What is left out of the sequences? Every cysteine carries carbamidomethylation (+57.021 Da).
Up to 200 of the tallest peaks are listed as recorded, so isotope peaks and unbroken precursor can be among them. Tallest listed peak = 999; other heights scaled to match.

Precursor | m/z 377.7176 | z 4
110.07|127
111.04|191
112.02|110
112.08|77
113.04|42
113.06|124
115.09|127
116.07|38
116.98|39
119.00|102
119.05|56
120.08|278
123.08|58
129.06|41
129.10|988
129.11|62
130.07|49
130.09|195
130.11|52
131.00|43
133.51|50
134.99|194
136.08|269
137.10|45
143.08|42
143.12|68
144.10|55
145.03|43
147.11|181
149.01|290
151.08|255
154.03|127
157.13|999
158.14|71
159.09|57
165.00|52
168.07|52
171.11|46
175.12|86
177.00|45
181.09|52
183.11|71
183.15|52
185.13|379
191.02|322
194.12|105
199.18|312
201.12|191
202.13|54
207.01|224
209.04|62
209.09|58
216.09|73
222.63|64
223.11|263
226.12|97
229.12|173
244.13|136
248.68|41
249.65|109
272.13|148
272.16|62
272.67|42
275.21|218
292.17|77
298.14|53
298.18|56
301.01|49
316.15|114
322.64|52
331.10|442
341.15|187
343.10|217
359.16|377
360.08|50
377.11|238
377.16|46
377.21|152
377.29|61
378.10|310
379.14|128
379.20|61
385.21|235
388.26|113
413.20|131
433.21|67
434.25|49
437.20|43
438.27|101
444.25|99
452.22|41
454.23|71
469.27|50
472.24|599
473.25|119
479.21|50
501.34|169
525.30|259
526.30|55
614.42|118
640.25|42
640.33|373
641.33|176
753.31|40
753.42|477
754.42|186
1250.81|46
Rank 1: DKDLVALLDSYKK (prob. 0.99)
PTMs: none
Theoretical neutral mass: 1506.8294 Da
Precursor mass error: +7.9 ppm
Share of listed intensity explained: 35%
Bonds covered: 10 of 12
Species: Kuenenia stuttgartiensis
Measured neutral mass: 1506.841 Da
Stretches of unproven order: D1-K2, A6-L7
Marked peaks:
129.10: y1-H2O
130.09: y1-NH3
136.08: Y immonium
147.11: y1
226.12: b2-H2O
244.13: b2
275.21: y2
298.14: internal LDS-H2O
316.15: internal LDS
341.15: b3-H2O
359.16: b3
379.20: internal SYK
438.27: y3
444.25: a4
454.23: b4-H2O
469.27: y8 2+
472.24: b4
473.25: b4 isotope
479.21: internal LDSY
525.30: y4
526.30: y4 isotope
640.33: y5
641.33: y5 isotope
753.42: y6
754.42: y6 isotope

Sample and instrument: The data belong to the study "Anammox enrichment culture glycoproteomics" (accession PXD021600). The study's record names Candidatus Kuenenia stuttgartensis and Candidatus Brocadia sapporoensis. Proteins were digested with trypsin. Instrument = Q Exactive; fragmentation = HCD.